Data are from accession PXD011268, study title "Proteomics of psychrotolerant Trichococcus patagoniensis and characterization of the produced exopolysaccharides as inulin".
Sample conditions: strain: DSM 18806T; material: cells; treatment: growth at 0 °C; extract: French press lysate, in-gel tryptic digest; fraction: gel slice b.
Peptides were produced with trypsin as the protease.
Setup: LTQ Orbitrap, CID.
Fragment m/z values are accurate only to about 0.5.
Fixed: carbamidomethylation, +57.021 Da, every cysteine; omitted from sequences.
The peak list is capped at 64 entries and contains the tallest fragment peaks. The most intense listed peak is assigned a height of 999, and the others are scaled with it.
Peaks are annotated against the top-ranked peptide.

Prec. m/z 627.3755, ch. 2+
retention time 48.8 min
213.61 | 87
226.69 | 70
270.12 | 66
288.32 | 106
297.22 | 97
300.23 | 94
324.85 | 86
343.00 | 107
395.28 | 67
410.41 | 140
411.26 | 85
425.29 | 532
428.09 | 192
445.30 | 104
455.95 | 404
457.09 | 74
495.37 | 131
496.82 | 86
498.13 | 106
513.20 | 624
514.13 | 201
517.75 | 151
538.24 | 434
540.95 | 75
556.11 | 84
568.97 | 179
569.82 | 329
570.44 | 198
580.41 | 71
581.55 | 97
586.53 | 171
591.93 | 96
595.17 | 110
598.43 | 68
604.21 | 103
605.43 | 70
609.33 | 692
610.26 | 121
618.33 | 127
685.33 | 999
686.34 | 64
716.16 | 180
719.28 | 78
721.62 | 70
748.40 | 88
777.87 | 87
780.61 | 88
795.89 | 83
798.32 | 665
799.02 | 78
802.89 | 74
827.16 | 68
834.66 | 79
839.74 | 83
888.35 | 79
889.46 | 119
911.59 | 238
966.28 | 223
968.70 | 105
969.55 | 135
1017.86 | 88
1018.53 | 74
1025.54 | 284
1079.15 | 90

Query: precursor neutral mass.
1252.736 Da. Working: subtract the proton mass 1.00728 from the m/z, then multiply by 2.

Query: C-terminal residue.
Residue: arginine (R).

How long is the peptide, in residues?
Residue count: 11.

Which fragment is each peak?
270.12 → y2-H2O
288.32 → y2
343.00 → b4
425.29 → y3
455.95 → b5 or y7^2+
513.20 → y9^2+
538.24 → y4
569.82 → y10^2+
618.33 → precursor-H2O^2+
685.33 → y5
686.34 → y5 M+1
716.16 → b7
798.32 → y6
911.59 → y7
966.28 → b9
968.70 → y8
1025.54 → y9

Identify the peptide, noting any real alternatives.
1. DLGGLIFIHLR 0.99

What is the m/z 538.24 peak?
The signal at m/z 538.24 is annotated y4: the last 4 residues (IHLR), charge 1+.

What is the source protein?
Aspartate--tRNA ligase (aspS, A0A2T5IKC0), residues 31 to 41.

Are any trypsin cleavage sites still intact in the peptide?
No site was missed.